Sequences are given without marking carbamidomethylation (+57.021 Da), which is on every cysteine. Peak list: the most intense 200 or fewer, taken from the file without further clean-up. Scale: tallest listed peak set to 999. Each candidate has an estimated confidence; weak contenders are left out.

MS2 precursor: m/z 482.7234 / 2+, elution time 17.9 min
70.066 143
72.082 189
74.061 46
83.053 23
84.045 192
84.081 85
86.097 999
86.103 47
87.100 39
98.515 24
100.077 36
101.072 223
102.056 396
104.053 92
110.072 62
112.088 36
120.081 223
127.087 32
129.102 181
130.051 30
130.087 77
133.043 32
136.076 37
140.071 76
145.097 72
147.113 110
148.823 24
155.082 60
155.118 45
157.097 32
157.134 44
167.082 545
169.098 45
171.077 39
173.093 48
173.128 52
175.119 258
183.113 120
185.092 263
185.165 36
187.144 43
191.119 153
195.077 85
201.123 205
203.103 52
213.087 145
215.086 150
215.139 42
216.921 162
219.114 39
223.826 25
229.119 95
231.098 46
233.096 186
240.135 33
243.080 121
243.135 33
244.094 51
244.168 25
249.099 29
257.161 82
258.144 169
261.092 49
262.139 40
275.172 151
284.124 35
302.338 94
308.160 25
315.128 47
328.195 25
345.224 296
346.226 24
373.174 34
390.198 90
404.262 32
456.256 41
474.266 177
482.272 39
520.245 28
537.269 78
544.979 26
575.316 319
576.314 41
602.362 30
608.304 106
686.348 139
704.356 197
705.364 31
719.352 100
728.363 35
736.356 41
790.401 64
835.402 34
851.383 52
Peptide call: EMETEGLR - 99%
Modifications: none
Calculated monoisotopic mass: 963.4331 Da
Intensity explained: 39%
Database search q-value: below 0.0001
Measured neutral mass: 963.432 Da
Ions assigned:
| m/z | ion |
|---|---|
| 74.06 | immonium T |
| 84.05 | immonium E-H2O |
| 86.10 | immonium L/I |
| 87.10 | immonium L/I iso1 |
| 102.06 | a1+ |
| 104.05 | immonium M |
| 112.09 | immonium R-NH3 |
| 175.12 | y1+ |
| 233.10 | a2+ |
| 243.08 | b2-H2O+ |
| 261.09 | b2+ |
| 328.20 | y3-NH3+ |
| 345.22 | y3+ |
| 346.23 | y3+ iso1 |
| 456.26 | y4-H2O+ |
| 474.27 | y4+ |
| 575.32 | y5+ |
| 576.31 | y5+ iso1 |
| 686.35 | y6-H2O+ |
| 704.36 | y6+ |
| 705.36 | y6+ iso1 |
| 835.40 | y7+ |

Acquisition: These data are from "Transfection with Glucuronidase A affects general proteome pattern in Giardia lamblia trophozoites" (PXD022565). Sample origin: Giardia duodenalis assemblage B. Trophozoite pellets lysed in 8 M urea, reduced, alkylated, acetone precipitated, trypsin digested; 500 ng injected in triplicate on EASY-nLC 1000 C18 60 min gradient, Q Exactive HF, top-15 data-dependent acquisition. Recorded for this sample: strain: WBC6; material: trophozoites; genotype: wild type (untransfected); medium: modified TYI-S-33. Digested with trypsin. Instrument = Q Exactive HF; fragmentation = HCD.